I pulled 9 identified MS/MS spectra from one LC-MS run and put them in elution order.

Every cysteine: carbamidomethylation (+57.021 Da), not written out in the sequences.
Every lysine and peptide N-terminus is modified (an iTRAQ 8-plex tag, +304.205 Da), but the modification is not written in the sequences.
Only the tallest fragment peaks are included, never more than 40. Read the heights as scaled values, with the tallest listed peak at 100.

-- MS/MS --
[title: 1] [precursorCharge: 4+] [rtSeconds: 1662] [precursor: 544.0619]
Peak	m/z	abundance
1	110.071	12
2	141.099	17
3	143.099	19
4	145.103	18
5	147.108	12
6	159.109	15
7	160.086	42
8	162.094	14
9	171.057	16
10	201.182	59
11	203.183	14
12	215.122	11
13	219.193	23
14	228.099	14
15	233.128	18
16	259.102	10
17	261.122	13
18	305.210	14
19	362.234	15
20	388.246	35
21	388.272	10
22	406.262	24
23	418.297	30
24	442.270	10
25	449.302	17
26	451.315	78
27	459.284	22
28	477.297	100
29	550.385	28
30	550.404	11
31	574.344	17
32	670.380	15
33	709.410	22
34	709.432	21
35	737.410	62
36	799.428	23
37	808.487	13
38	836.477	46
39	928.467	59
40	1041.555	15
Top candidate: TAPYVVTGSVDQTVK 0.99
What each peak is:
305.210	whole tag
406.262	b1
449.302	a2
451.315	y1
459.284	b2-H2O
477.297	b2
550.385	y2
574.344	b3
709.410	a4
737.410	b4
808.487	a5
836.477	b5

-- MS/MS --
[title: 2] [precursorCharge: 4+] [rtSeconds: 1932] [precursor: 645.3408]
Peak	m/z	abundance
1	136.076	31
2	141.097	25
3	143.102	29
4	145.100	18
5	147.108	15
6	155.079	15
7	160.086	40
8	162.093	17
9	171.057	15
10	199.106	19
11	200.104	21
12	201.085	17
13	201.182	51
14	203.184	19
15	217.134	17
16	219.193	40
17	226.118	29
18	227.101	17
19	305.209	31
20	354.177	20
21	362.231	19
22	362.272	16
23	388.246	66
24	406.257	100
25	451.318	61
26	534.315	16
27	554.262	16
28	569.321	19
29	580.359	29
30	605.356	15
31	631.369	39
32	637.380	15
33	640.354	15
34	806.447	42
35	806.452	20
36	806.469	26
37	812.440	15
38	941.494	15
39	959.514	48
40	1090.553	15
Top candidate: TPQQAEMLGLQAEAPEEK 0.90
What each peak is:
354.177	internal-PQQ
406.257	b1
451.318	y1
580.359	y2
631.369	b3
806.452	y4
941.494	b6-H2O
959.514	b6
1090.553	b7

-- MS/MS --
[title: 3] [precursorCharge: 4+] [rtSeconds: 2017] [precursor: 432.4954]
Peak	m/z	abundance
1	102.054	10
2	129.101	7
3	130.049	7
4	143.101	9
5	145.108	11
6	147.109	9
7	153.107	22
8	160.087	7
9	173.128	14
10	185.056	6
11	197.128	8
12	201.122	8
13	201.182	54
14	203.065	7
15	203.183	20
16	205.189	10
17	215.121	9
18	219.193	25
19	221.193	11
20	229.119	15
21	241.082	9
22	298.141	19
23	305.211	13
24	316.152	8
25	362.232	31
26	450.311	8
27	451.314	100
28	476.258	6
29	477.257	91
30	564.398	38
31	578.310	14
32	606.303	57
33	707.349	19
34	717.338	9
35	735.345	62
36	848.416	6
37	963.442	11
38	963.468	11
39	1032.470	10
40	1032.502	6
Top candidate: GDEELDSLIK 0.99
What each peak is:
102.054	immonium E
173.128	internal-SL-CO
185.056	internal-DS-H2O
201.122	internal-SL
203.065	internal-DS
229.119	internal-LD
305.211	whole tag
362.232	b1
451.314	y1
477.257	b2
564.398	y2
578.310	a3
606.303	b3
707.349	a4
717.338	b4-H2O
735.345	b4
848.416	b5
963.468	b6
1032.470	b7-H2O

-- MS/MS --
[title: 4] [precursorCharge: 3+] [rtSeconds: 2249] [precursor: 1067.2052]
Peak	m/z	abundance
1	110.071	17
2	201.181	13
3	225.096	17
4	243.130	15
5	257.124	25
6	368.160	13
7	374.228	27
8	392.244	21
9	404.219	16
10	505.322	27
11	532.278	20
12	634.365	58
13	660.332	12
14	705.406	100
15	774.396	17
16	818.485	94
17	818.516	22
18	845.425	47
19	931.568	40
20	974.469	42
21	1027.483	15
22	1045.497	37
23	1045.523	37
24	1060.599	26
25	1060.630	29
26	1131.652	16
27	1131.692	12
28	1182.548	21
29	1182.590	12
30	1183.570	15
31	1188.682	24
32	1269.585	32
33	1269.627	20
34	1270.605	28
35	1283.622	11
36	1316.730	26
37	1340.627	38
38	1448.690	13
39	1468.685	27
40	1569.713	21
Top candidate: SIEALLEAGQAQDTQASHAEANQQQTR 0.99
What each peak is:
110.071	immonium H
225.096	internal-SH
257.124	internal-QQ
392.244	b1
404.219	y3
505.322	b2
532.278	y4
634.365	b3
660.332	y5
705.406	b4
774.396	y6
818.485	b5
845.425	y7
931.568	b6
974.469	y8
1027.483	y9-H2O
1045.497	y9
1060.630	b7
1131.652	b8
1182.548	y10
1188.682	b9
1269.585	y11
1270.605	b22 2+
1283.622	y24 2+
1316.730	b10
1340.627	y12
1468.685	y13
1569.713	y14

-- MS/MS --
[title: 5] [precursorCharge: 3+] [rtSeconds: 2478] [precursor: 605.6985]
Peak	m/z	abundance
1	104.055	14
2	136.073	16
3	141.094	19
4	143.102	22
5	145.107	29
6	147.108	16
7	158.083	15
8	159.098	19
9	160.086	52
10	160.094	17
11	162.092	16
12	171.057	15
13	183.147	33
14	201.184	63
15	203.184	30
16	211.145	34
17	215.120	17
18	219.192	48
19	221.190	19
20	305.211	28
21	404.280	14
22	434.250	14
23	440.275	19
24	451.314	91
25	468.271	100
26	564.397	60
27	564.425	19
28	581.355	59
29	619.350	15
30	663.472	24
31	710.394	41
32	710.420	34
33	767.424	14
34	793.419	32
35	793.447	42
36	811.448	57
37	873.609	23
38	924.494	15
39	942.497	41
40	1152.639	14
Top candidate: YIETMPLVIK 0.99
What each peak is:
104.055	immonium M
136.073	immonium Y
183.147	internal-PL-CO
211.145	internal-PL
305.211	whole tag
440.275	a1
451.314	y1
468.271	b1
564.397	y2
581.355	b2
663.472	y3
710.394	b3
793.447	b4-H2O
811.448	b4
873.609	y5
924.494	b5-H2O
942.497	b5
1152.639	b7

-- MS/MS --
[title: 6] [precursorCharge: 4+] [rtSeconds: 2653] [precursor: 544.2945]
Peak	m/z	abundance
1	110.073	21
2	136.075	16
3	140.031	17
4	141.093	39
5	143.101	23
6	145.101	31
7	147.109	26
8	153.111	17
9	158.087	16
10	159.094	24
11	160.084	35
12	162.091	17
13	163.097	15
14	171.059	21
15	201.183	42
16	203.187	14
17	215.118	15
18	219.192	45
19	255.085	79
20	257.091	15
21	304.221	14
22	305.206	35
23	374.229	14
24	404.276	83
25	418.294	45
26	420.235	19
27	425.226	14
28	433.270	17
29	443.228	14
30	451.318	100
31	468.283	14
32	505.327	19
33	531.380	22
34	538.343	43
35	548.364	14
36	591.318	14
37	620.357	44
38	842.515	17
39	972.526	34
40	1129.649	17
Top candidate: SLDWQM[Oxidation]DVDLLSK 0.90
What each peak is:
159.094	immonium W
451.318	y1
505.327	b2
538.343	y2
620.357	b3

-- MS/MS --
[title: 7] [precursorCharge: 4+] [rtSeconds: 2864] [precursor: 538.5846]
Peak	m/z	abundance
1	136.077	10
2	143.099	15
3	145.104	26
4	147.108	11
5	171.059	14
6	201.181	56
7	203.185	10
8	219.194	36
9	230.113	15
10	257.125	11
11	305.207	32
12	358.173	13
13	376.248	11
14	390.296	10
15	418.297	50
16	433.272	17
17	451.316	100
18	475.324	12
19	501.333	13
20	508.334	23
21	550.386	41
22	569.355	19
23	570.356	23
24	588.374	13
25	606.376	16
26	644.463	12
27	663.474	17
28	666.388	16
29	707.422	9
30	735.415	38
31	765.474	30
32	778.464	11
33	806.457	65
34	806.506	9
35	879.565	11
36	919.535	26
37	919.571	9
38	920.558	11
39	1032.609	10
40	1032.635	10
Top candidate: ITSEALLVTQQLVK 0.99
What each peak is:
230.113	internal-TQ
257.125	internal-QQ
358.173	internal-TQQ
390.296	a1
418.297	b1
451.316	y1
501.333	b2-H2O
550.386	y2
588.374	b3-H2O
606.376	b3
663.474	y3
707.422	a4
735.415	b4
778.464	a5
806.457	b5
919.535	b6
919.571	y5
1032.635	b7

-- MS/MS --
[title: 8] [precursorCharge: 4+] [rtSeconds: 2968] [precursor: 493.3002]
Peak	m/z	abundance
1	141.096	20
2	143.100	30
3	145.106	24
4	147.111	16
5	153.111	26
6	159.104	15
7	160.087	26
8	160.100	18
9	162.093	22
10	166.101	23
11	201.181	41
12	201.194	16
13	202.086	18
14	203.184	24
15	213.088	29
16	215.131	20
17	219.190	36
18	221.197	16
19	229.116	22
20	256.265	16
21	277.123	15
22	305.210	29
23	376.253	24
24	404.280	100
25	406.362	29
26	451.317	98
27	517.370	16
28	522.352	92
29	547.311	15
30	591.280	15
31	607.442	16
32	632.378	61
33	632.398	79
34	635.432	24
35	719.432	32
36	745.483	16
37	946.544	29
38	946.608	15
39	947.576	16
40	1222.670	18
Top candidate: VLDLSNFEILAK 0.99
What each peak is:
305.210	whole tag
404.280	b1
451.317	y1
517.370	b2
522.352	y2
632.398	b3
635.432	y3
745.483	b4
946.544	b6
1222.670	b8

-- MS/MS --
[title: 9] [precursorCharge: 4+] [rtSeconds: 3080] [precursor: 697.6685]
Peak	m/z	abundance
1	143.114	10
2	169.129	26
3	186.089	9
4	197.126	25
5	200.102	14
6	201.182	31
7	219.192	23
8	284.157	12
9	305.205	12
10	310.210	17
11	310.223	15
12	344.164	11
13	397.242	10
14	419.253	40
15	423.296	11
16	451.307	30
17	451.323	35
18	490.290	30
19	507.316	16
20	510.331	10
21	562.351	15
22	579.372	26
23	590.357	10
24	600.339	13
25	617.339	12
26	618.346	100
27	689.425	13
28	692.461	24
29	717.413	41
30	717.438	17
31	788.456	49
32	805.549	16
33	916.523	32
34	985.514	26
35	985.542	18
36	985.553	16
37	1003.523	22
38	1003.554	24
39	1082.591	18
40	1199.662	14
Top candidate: NAQVAQSPVLLLGGAASTLLQK 0.99
What each peak is:
200.102	internal-AQ
310.210	internal-PVL
397.242	internal-SPVL
419.253	b1
423.296	internal-PVLL
451.323	y1
490.290	b2
562.351	y2-NH3
579.372	y2
590.357	a3
600.339	b3-H2O
618.346	b3
689.425	a4
692.461	y3
717.413	b4
788.456	b5
805.549	y4
916.523	b6
985.542	b7-H2O
1003.554	b7
1082.591	b8-H2O
1199.662	b9

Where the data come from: Sample: Mus musculus. Sample conditions: material: cultured fibroblast cells; time: 24 h treatment; medium: DMEM with 10% fetal bovine serum; mixed in run: normal NIH-3T3 and Ras-transformed NIH-3T3 cells treated with vehicle (DMSO), geldanamycin, PU-H71 or pochoxime A. Digestion enzyme: trypsin. Mass spectrometer: TripleTOF 5600.